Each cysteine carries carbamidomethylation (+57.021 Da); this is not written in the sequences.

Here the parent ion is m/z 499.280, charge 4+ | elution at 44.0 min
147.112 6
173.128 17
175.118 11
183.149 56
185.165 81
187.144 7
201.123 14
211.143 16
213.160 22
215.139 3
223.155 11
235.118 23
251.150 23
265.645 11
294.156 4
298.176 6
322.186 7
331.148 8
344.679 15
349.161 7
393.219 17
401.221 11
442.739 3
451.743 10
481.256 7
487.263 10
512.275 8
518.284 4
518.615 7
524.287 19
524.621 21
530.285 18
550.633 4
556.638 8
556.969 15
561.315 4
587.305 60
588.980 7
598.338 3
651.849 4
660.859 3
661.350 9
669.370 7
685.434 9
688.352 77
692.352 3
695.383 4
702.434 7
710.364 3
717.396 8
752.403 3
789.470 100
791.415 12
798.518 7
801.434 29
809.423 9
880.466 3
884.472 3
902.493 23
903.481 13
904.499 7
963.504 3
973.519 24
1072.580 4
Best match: LVNPHLFTVATLTGHAFR
Match confidence: secure, 99%
Modified residues: none
Molecular formula: C93H144N26O23
Calculated mass: 1993.0898 Da
Matched intensity: 67%
Protein match: Cytosol aminopeptidase domain-containing protein (NEZAVI_LOCUS5220, A0A9P0H4J2)
Location: 303-320
Organism: Nezara viridula
Labelled peaks: int(TV-CO) 173.128, y(1) 175.118, a(2) 185.165, int(TL-CO) 187.144, int(TV) 201.123, b(2) 213.160, int(TL) 215.139, int(HL-CO) 223.155, int(PH) 235.118, int(HL) 251.150, y(4)++ 265.645, y(5)++ 294.156, y(2) 322.186, y(6)++ 344.679, int(NPH) 349.161, y(3) 393.219, y(7)++ 401.221, y(8)-H2O++ 442.739, y(8)++ 451.743, y(9)++ 487.263, y(4)-H2O 512.275, y(14)+++ 524.287, y(14)+++ isotope 524.621, y(4) 530.285, y(15)+++ 556.638, y(15)+++ isotope 556.969, b(5) 561.315, y(5) 587.305, y(12)-H2O++ 651.849, y(12)++ 660.859, y(6) 688.352, int(PHLFTV) 695.383, y(13)++ 717.396, y(7) 801.434, y(8)-H2O 884.472, y(8) 902.493, b(8)-H2O 904.499, y(9) 973.519, y(10) 1072.580

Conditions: The sample was obtained from Nezara viridula. Sample conditions: material: salivary glands; sex and stage: mature female; extract: soluble protein extract, trypsin digest. The protease here was trypsin. Measured on Q Exactive Plus.